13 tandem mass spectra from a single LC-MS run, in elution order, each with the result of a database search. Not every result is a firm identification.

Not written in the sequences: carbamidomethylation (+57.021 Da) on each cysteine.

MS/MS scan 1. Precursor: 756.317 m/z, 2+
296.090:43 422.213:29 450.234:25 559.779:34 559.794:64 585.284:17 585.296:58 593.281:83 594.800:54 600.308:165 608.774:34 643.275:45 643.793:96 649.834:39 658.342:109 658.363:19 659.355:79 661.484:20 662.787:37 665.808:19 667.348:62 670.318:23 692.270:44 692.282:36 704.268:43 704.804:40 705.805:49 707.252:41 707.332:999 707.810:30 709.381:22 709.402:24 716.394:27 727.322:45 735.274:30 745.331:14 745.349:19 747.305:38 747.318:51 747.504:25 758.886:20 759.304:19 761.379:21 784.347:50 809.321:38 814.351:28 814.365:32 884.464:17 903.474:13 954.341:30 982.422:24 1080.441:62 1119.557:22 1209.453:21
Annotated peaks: 600.308 -> y5, 982.422 -> y8, 608.774 -> y10++, 692.282 -> y11++, 745.331 -> b6, 1080.441 -> b9, 1209.453 -> b10, 884.464 -> y8-H3PO4, 559.794 -> y10-H3PO4++, 727.322 -> b6-H2O, 814.365 -> b7-H3PO4, 707.332 -> precursor-H3PO4++, 747.318 -> precursor-H2O++
Best candidate: KS(+79.97)PHSKS(+79.97)PAEQR
Confidence: 0.85
Alternative assignments: KS(+79.97)PHS(+79.97)KSPAEQR (0.10)
These differ only in where the modification sits.
Calculated mass: 1510.6331 Da | Source protein: Serine/threonine-protein kinase A-Raf (ARAF, P10398)

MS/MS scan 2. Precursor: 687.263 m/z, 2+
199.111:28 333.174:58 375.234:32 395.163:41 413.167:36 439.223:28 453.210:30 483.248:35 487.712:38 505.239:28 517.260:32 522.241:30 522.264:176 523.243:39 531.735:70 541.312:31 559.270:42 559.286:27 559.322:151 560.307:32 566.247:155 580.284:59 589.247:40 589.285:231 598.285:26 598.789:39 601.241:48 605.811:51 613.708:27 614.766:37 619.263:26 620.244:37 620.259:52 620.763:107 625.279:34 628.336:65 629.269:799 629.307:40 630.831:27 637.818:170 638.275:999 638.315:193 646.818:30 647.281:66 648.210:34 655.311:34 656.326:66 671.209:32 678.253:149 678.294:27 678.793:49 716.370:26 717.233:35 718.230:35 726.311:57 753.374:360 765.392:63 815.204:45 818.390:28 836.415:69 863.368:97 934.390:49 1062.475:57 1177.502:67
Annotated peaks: 375.234 -> y3, 559.322 -> y5, 726.311 -> y6, 863.368 -> y7, 1062.475 -> y9, 531.735 -> y9++, 648.210 -> b6, 815.204 -> b7, 541.312 -> y5-H2O, 628.336 -> y6-H3PO4, 765.392 -> y7-H3PO4, 487.712 -> y8-NH3++, 566.247 -> y10-H3PO4++, 413.167 -> b5-H3PO4, 717.233 -> b7-H3PO4, 638.275 -> precursor-H3PO4++, 678.253 -> precursor-H2O++
Best candidate: GSS(+79.97)AQHS(+79.97)PSSLR
Confidence: 0.95
Calculated mass: 1372.5174 Da | Source protein: Endonuclease/exonuclease/phosphatase family domain-containing protein 1 (EEPD1, Q7L9B9)

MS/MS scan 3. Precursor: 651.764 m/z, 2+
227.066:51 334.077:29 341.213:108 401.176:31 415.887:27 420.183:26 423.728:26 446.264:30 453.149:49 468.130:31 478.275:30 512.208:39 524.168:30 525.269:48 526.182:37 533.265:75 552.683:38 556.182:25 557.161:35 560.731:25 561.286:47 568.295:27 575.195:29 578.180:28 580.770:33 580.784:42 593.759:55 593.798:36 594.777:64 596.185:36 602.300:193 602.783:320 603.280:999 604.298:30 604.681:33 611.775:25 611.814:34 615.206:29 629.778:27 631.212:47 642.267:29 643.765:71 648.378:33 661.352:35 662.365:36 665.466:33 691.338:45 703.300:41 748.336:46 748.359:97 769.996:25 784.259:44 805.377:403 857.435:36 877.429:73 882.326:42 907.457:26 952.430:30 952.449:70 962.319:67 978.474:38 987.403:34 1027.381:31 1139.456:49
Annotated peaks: 446.264 -> y4, 661.352 -> y7, 877.429 -> y9, 978.474 -> y10, 227.066 -> b2-H3PO4, 631.212 -> b6-H3PO4, 602.783 -> precursor-H3PO4++
Best candidate: (+42.01)-S(+79.97)DTSESGAGLTR
Confidence: 0.85
Calculated mass: 1301.5137 Da | Source protein: Melanoma-associated antigen D2 (MAGED2, Q9UNF1)

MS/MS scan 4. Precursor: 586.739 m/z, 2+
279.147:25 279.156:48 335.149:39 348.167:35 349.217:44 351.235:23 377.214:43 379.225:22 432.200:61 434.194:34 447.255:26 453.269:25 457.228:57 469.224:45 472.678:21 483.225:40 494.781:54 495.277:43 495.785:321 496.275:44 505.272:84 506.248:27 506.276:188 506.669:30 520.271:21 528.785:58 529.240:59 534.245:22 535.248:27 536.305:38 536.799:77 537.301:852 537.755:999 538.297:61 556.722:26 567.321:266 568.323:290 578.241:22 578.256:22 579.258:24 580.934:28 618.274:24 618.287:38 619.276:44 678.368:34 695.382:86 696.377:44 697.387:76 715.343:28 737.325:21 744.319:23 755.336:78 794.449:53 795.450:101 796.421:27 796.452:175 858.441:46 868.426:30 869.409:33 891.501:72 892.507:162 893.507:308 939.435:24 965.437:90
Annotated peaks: 335.149 -> y2, 432.200 -> y3, 618.287 -> y4, 755.336 -> y5, 868.426 -> y6, 469.224 -> y7-H3PO4++, 457.228 -> b4-H3PO4, 537.755 -> precursor-H3PO4++, 578.241 -> precursor-NH3++
Best candidate: HS(+79.97)IHWPCR
Confidence: 0.99
Calculated mass: 1171.4746 Da | Source protein: X-ray repair cross-complementing protein 5 (XRCC5, P13010)

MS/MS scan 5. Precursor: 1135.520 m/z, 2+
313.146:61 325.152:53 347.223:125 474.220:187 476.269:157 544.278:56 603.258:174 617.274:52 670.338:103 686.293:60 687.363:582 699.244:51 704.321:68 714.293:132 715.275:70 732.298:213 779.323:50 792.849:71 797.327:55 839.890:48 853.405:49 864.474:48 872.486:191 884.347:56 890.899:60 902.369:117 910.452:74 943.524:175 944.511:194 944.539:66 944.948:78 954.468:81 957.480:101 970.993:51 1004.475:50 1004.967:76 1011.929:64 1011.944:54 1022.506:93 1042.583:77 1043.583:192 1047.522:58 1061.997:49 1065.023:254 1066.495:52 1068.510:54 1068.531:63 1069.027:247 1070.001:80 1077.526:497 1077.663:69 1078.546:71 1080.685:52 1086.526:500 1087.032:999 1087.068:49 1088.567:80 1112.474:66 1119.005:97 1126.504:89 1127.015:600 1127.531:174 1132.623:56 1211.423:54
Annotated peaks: 347.223 -> y3, 476.269 -> y4, 687.363 -> y6, 872.486 -> y8, 943.524 -> y9, 1042.583 -> y10, 474.220 -> b4, 603.258 -> b5, 732.298 -> b6, 1011.944 -> b18++, 670.338 -> y6-NH3, 1061.997 -> y19-H2O++, 714.293 -> b6-H2O, 715.275 -> b6-NH3, 902.369 -> b8-H3PO4, 1211.423 -> b10-NH3, 1086.526 -> precursor-H3PO4++, 1126.504 -> precursor-H2O++, 1127.015 -> precursor-NH3++, 1087.032 -> precursor-H3PO4++ isotope
Best candidate: ESKEEETS(+79.97)IDVAGKPNEVTK
Confidence: 0.75
Alternative assignments: ESKEEET(+79.97)SIDVAGKPNEVTK (0.20)
These differ only in where the modification sits.
Source protein: Monocarboxylate transporter 1 (SLC16A1, P53985)

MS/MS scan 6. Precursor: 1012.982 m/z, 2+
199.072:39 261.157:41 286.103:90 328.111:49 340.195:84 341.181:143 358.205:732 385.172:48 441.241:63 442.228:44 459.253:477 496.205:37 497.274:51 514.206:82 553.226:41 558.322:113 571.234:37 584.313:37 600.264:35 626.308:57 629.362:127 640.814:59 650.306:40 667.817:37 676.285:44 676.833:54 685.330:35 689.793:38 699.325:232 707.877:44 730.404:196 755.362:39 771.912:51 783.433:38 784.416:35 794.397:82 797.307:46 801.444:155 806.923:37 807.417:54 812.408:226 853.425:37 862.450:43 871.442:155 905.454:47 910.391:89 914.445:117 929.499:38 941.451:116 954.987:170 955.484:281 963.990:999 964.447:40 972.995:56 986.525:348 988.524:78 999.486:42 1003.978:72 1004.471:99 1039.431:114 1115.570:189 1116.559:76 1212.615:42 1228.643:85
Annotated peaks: 261.157 -> y2, 358.205 -> y3, 459.253 -> y4, 558.322 -> y5, 629.362 -> y6, 730.404 -> y7, 801.444 -> y8, 929.499 -> y9, 986.525 -> y10, 1115.570 -> y11, 1228.643 -> y12, 771.912 -> y15++, 797.307 -> b7, 910.391 -> b8, 1039.431 -> b9, 340.195 -> y3-H2O, 341.181 -> y3-NH3, 441.241 -> y4-H2O, 442.228 -> y4-NH3, 783.433 -> y8-H2O, 784.416 -> y8-NH3, 914.445 -> y18-H3PO4++, 385.172 -> b4-H3PO4, 514.206 -> b5-H3PO4, 571.234 -> b6-H3PO4, 699.325 -> b7-H3PO4, 812.408 -> b8-H3PO4, 941.451 -> b9-H3PO4, 689.793 -> b13-H2O++, 685.330 -> b14-H3PO4++, 963.990 -> precursor-H3PO4++, 1003.978 -> precursor-H2O++, 1004.471 -> precursor-NH3++
Best candidate: VSES(+79.97)EGKLEGQATAVTPNK
Confidence: 0.80
Alternative assignments: VS(+79.97)ESEGKLEGQATAVTPNK (0.20)
These differ only in where the modification sits.
Source protein: Oxysterol-binding protein-related protein 11 (OSBPL11, Q9BXB4)

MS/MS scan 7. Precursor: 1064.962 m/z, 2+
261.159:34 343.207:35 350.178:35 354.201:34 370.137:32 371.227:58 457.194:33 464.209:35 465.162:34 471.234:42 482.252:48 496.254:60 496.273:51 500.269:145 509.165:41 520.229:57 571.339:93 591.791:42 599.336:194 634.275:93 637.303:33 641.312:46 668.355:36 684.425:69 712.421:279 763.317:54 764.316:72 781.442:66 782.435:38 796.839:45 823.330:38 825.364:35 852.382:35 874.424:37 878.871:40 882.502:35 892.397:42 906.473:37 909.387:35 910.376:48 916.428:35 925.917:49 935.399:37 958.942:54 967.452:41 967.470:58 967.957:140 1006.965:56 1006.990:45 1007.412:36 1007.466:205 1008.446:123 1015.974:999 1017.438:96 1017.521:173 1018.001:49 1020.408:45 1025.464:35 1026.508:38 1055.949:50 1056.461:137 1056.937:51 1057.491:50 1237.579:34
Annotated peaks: 520.229 -> y5, 634.275 -> y6, 763.317 -> y7, 1020.408 -> y10, 371.227 -> b3, 500.269 -> b4, 599.336 -> b5, 712.421 -> b6, 354.201 -> b3-NH3, 781.442 -> b7-H3PO4, 796.839 -> b14-NH3++, 571.339 -> a5, 684.425 -> a6, 1015.974 -> precursor-H3PO4++, 1055.949 -> precursor-H2O++
Best candidate: KLEEVLS(+79.97)TEGAEENGNSDK
Confidence: 0.80
Alternative assignments: KLEEVLST(+79.97)EGAEENGNSDK (0.20)
These differ only in where the modification sits.
Source protein: Protein phosphatase 1G (PPM1G, O15355)

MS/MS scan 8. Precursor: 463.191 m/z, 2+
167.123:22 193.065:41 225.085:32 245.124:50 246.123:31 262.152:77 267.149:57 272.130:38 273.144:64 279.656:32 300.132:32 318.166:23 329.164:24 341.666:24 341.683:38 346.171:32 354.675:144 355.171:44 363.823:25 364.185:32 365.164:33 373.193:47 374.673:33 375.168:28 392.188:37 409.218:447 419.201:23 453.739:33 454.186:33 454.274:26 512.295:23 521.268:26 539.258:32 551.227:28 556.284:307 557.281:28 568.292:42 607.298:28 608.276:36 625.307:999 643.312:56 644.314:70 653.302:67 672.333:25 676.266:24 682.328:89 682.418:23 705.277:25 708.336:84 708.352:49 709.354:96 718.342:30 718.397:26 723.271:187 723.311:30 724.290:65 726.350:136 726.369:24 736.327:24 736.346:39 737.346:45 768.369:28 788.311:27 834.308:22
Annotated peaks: 262.152 -> y2, 409.218 -> y3, 556.284 -> y4, 245.124 -> y2-NH3, 392.188 -> y3-NH3, 539.258 -> y4-NH3, 625.307 -> y5-H3PO4, 705.277 -> y5-H2O, 726.350 -> y6-H3PO4, 419.201 -> b4-H3PO4, 653.302 -> b6-H3PO4, 454.186 -> precursor-H2O++
Best candidate: TTS(+79.97)FFSR
Confidence: 0.80
Alternative assignments: TT(+79.97)SFFSR (0.15)
These differ only in where the modification sits.
Source protein: FERM domain-containing protein 8 (FRMD8, Q9BZ67)

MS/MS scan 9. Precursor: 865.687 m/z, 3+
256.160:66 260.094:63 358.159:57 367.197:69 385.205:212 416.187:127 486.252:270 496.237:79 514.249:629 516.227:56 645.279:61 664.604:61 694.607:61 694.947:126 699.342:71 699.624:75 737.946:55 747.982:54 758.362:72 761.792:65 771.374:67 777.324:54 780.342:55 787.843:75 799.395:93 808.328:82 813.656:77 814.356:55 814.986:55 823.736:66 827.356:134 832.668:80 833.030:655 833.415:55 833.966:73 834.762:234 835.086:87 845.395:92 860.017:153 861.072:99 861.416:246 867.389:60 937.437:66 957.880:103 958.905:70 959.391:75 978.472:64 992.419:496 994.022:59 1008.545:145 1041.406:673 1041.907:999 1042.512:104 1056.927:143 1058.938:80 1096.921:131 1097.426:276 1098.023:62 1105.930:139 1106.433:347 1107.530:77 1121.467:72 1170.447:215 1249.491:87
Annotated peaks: 799.395 -> y5, 780.342 -> y11++, 1041.406 -> y15++, 1105.930 -> y16++, 1170.447 -> y17++, 813.656 -> y18+++, 832.668 -> y19+++, 385.205 -> b4, 514.249 -> b5, 992.419 -> y15-H3PO4++, 1056.927 -> y16-H3PO4++, 1096.921 -> y16-H2O++, 1097.426 -> y16-NH3++, 1121.467 -> y17-H3PO4++, 367.197 -> b4-H2O, 496.237 -> b5-H2O, 486.252 -> a5, 833.030 -> precursor-H3PO4+++, 860.017 -> precursor-NH3+++, 358.159 -> int(VEE), 1041.907 -> y15++ isotope, 1106.433 -> y16++ isotope
Best candidate: VGVEEPS(+79.97)EEDQNEHHWQYFR
Confidence: 0.90
Calculated mass: 2594.0500 Da | Source protein: Sodium/hydrogen exchanger 7 (SLC9A7, Q96T83)

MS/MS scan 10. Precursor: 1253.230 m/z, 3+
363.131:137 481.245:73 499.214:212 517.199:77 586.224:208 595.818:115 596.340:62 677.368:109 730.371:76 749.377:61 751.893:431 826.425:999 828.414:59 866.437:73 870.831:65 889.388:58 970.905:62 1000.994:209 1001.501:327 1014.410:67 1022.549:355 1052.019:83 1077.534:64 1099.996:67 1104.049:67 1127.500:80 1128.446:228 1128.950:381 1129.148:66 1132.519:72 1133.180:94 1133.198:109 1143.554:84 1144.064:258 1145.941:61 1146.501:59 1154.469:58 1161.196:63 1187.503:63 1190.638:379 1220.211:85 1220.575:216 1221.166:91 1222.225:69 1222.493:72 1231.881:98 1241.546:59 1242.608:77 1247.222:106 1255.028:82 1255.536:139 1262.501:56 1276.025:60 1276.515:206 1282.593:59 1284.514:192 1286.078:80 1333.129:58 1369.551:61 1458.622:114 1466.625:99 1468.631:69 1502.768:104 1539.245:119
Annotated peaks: 826.425 -> y8, 1022.549 -> y10, 1190.638 -> y12, 595.818 -> y12++, 1502.768 -> y15, 751.893 -> y15++, 866.437 -> y17++, 1000.994 -> y20++, 1143.554 -> y23++, 1242.608 -> y25++, 1132.519 -> y33+++, 363.131 -> b3, 517.199 -> b5, 1128.446 -> b21++, 1284.514 -> b24++, 1466.625 -> b28++, 586.224 -> b6-H3PO4, 870.831 -> b16-NH3++, 1276.025 -> b24-NH3++, 1220.575 -> precursor-H3PO4+++, 1231.881 -> precursor-CH4SO+++, 1247.222 -> precursor-H2O+++, 499.214 -> int(PGDTQ), 1001.501 -> y20++ isotope, 1128.950 -> b21++ isotope
Best candidate: M(+15.99)SQPGS(+79.97)PS(+79.97)PKTPTPSTPGDTQPNTPAPVPPAEDGIK
Confidence: 0.25
Alternative assignments: M(+15.99)SQPGS(+79.97)PSPKT(+79.97)PTPSTPGDTQPNTPAPVPPAEDGIK (0.20); M(+15.99)SQPGS(+79.97)PSPKTPT(+79.97)PSTPGDTQPNTPAPVPPAEDGIK (0.15); M(+15.99)SQPGSPS(+79.97)PKT(+79.97)PTPSTPGDTQPNTPAPVPPAEDGIK (0.10)
These differ only in where the modification sits.

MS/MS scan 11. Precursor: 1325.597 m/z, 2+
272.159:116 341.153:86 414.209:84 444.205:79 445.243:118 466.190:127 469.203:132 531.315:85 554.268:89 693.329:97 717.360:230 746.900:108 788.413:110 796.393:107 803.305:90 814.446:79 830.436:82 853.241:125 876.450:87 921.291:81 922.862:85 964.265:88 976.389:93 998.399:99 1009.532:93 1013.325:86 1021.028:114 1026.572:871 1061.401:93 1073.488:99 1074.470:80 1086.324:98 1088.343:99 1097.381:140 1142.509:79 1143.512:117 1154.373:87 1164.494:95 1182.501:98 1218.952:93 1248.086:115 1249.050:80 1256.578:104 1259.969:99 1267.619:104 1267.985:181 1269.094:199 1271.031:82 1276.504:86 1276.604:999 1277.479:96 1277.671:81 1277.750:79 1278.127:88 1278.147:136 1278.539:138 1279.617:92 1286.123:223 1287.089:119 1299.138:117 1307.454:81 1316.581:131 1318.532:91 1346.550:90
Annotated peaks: 445.243 -> y5, 717.360 -> y9, 830.436 -> y10, 1026.572 -> y12, 1142.509 -> y22++, 803.305 -> b8, 1061.401 -> b10, 1346.550 -> b12, 1009.532 -> y12-NH3, 1248.086 -> y25-H3PO4++, 1276.604 -> precursor-H3PO4++, 1316.581 -> precursor-H2O++
Best candidate: GPPDFSSDEEREPT(+79.97)PVLGSGAAAAGR
Confidence: 0.90
Calculated mass: 2649.1708 Da | Source protein: Lamina-associated polypeptide 2, isoform alpha (TMPO, P42166)

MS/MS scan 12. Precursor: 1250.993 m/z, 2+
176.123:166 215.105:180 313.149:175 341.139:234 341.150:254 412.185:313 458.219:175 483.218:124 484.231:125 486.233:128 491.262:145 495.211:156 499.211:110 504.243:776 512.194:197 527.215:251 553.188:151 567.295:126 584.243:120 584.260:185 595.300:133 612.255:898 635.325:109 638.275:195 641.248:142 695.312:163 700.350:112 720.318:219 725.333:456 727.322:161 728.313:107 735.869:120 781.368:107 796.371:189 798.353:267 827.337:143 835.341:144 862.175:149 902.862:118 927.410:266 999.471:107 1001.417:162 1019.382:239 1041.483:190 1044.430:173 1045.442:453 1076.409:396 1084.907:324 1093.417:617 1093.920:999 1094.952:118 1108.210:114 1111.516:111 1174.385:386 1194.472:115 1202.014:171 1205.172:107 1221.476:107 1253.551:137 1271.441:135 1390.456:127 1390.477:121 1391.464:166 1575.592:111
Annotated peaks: 504.243 -> y4, 720.318 -> y6, 835.341 -> y7, 1174.385 -> y10, 1390.456 -> y12, 1093.417 -> y21++, 215.105 -> b2, 727.322 -> b8, 798.353 -> b9, 927.410 -> b10, 1111.516 -> b12, 486.233 -> y4-H2O, 1019.382 -> y9-H3PO4, 1076.409 -> y10-H3PO4, 1044.430 -> y21-H3PO4++, 1084.907 -> y21-NH3++, 1094.952 -> y22-H3PO4++, 638.275 -> b7-H2O, 1202.014 -> precursor-H3PO4++, 483.218 -> int(PGDAAA), 1093.920 -> y21++ isotope, 1391.464 -> y12 isotope
Best candidate: DVTPGDAAAELATDGDS(+79.97)DTDEEAR
Confidence: 0.90
Calculated mass: 2499.9762 Da | Source protein: EF-hand and coiled-coil domain-containing protein 1 (EFCC1, Q9HA90)

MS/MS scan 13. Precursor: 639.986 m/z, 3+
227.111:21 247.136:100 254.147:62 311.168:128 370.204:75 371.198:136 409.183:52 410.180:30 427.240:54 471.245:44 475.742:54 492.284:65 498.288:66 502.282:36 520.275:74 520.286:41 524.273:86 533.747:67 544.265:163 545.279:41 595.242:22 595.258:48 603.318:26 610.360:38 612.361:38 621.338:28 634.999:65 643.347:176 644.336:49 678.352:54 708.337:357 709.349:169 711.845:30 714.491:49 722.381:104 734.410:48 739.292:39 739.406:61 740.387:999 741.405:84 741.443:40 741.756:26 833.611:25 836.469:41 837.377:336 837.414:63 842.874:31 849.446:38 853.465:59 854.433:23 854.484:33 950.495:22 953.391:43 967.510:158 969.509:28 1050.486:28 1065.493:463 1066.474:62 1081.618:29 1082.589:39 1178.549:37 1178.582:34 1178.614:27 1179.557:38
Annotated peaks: 544.265 -> y5, 643.347 -> y6, 740.387 -> y7, 853.465 -> y8, 427.240 -> y8++, 595.258 -> b5, 708.337 -> b6, 837.377 -> b7, 475.742 -> b8++, 1065.493 -> b9, 1178.582 -> b10, 849.446 -> b15++, 722.381 -> y7-H2O, 950.495 -> y9-H2O, 227.111 -> b2-NH3, 610.360 -> b6-H3PO4, 739.406 -> b7-H3PO4, 370.204 -> b7-H3PO4++, 967.510 -> b9-H3PO4, 471.245 -> int(IEID), 520.286 -> int(PVVSH)
Best candidate: SRLS(+79.97)AIEIDIPVVSHTT
Confidence: 0.75
Alternative assignments: S(+79.97)RLSAIEIDIPVVSHTT (0.25)
These differ only in where the modification sits.
Source protein: Claudin-12 (CLDN12, P56749)

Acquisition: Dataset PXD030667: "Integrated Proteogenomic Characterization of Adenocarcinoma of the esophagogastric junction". The sample comes from Homo sapiens. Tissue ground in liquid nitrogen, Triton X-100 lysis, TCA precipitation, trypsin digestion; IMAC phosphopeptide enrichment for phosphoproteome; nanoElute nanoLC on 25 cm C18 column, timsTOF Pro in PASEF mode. Digestion of the proteins employed trypsin.